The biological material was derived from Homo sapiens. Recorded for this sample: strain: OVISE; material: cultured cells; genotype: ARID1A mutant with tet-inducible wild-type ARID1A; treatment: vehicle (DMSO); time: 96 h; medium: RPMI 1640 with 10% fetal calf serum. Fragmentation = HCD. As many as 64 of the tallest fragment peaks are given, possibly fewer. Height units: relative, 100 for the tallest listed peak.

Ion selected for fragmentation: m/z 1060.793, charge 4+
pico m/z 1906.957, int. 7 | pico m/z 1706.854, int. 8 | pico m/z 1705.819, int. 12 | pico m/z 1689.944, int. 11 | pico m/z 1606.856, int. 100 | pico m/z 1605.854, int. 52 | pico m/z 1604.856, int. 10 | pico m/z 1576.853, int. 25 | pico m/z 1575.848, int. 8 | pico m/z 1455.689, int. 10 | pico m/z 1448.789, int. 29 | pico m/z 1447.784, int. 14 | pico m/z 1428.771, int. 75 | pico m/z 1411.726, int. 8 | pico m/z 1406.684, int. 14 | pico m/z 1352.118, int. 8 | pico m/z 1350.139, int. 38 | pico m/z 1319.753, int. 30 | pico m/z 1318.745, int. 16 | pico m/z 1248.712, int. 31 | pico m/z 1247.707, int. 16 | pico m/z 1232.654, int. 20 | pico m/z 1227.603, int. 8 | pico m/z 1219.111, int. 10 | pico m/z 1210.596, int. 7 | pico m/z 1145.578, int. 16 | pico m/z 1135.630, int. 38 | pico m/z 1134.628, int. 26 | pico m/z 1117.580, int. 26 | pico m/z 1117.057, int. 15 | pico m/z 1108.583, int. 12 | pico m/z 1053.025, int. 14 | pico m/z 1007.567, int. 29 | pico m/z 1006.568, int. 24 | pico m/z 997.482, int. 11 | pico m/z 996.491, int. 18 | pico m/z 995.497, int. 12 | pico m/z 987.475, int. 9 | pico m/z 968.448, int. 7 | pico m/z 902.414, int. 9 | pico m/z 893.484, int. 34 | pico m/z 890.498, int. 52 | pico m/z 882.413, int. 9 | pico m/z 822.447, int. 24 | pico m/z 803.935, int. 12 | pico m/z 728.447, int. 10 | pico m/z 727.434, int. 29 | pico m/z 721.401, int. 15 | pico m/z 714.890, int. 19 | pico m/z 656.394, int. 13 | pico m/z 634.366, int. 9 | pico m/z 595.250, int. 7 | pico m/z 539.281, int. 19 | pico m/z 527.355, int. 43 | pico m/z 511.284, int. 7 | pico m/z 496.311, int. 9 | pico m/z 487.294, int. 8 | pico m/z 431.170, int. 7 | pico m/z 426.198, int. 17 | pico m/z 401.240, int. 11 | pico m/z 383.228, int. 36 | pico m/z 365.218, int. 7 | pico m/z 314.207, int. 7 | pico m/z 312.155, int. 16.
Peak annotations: 312.155 is internal PVD, 426.198 is internal PVDN, 527.355 is y5, 539.281 is internal PVDNL, 656.394 is y6, 714.890 is y13++, 727.434 is y7, 882.413 is b9, 890.498 is y8, 893.484 is y16-H2O++, 987.475 is b19-H2O++, 995.497 is b10, 996.491 is b19++, 1053.025 is b20++, 1108.583 is b11, 1117.057 is b21++, 1145.578 is b22++, 1210.596 is b23-NH3++, 1219.111 is b23++, 1232.654 is y11, 1350.139 is b25++, 1406.684 is b26++, 1411.726 is y13-NH3, 1428.771 is y13, 1455.689 is b14, 1705.819 is b16
Sequence: MLSVAGADHIITMDLHASQIQGFFDIPVDNLYAEPAVLK
Estimated confidence: probable
PTMs: none
Backbone bonds with an ion: 17 of 38
From protein: Ribose-phosphate pyrophosphokinase 1 (PRPS1, P60891)
Location: 115-153
Species: Homo sapiens
Precursor neutral mass: 4239.143 Da